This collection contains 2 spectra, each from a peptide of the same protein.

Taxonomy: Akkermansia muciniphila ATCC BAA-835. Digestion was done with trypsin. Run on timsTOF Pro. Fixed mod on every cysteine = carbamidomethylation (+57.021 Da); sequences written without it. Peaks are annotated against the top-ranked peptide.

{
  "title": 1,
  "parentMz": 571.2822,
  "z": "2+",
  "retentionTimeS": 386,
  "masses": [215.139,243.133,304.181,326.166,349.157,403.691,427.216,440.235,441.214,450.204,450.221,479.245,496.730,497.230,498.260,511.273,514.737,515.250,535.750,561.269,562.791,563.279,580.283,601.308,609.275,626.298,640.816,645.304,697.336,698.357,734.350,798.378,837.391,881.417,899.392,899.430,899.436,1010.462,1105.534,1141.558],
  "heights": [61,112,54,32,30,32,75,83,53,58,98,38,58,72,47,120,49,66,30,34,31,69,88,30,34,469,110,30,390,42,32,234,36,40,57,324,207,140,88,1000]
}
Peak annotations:
440.235 → y3+
511.273 → y4+
626.298 → y5+
697.336 → y6+
798.378 → y7+
899.436 → y8+
450.221 → y8++
514.737 → y9++
243.133 → b2+
609.275 → y5-NH3+
881.417 → y8-H2O+
441.214 → y8-H2O++
1010.462 → y9-H2O+
326.166 → b3-H2O+
427.216 → b4-H2O+
498.260 → b5-H2O+
215.139 → a2+
1141.558 → precursor+
Ranked matches:
1. LETTAN[+0.9840]AHQR - firm, 99%

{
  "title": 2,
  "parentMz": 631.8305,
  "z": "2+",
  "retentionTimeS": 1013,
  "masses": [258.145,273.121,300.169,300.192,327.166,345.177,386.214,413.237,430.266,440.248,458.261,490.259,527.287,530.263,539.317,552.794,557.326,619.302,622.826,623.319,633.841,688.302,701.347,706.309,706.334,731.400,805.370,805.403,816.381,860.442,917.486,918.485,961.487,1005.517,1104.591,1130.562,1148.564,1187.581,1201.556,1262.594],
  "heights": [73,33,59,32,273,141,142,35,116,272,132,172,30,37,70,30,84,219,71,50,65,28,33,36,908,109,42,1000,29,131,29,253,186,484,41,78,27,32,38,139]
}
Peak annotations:
490.259 → y4+
619.302 → y5+
706.334 → y6+
805.403 → y7+
918.485 → y8+
1005.517 → y9+
1104.591 → y10+
552.794 → y10++
258.145 → b3+
345.177 → b4+
458.261 → b5+
557.326 → b6+
860.442 → b9+
273.121 → y2-NH3+
327.166 → b4-H2O+
440.248 → b5-H2O+
539.317 → b6-H2O+
430.266 → a5+
622.826 → precursor-H2O++
623.319 → precursor-NH3++
300.192 → internal-VSI
Ranked matches:
1. SAVSIVSESLDR - firm, 99%

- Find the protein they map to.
  ATP-dependent 6-phosphofructokinase (pfkA, B2UL30).

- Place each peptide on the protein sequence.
  SAVSIVSESLDR (155-166), LETTANAHQR (167-176).

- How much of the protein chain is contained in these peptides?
  Residues covered: 22; residues in the protein: 359; coverage: 6%.